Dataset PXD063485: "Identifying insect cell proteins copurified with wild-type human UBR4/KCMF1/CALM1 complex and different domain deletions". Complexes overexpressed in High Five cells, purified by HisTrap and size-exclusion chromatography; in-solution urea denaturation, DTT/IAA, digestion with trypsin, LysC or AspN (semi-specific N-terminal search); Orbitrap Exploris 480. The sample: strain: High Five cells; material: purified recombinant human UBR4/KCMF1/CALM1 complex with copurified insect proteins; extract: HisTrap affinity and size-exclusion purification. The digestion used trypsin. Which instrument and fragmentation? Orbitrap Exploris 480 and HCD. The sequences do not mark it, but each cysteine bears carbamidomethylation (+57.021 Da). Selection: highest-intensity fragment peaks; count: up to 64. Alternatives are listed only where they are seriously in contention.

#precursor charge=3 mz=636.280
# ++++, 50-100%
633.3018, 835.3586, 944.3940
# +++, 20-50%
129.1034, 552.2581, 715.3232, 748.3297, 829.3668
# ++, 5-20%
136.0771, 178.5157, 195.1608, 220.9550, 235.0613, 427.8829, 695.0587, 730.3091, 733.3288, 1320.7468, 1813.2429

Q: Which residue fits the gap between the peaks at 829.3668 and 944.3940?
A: Gap: 115.0272 | Match: aspartate (D) | Residue mass: 115.0269

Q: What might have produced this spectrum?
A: {"RHEEYNDKSDSQNER": 0.99}

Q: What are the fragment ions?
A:
835.3586 y7
944.3940 b7
633.3018 y5
748.3297 y6
552.2581 b4
715.3232 b5
829.3668 b6
136.0771 imm(Y)

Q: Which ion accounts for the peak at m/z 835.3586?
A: For m/z 835.3586, the assignment is y7: the last 7 residues (SDSQNER), charge 1+.

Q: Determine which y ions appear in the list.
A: y5, y6 and y7.

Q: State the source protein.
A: La-related protein 1-like (LOC113508673, A0A7E5X2W4), residues 743 to 757.